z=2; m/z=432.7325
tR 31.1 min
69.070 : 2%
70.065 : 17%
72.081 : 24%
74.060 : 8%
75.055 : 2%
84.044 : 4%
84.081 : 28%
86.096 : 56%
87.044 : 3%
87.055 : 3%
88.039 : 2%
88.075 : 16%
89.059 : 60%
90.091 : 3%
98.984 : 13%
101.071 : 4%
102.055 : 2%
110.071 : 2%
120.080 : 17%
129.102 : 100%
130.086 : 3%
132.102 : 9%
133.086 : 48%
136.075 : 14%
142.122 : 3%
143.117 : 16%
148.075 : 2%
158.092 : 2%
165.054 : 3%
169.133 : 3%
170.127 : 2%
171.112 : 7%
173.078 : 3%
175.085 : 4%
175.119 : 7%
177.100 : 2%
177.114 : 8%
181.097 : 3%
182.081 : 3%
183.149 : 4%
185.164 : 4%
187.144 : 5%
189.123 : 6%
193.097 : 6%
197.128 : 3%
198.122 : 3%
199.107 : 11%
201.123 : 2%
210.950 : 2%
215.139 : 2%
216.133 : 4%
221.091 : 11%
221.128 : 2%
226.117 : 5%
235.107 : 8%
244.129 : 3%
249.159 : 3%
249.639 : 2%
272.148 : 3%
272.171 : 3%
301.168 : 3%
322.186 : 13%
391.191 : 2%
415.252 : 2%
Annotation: -
Call: unknown

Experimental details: The digestion used trypsin. Fragment ions were generated by HCD.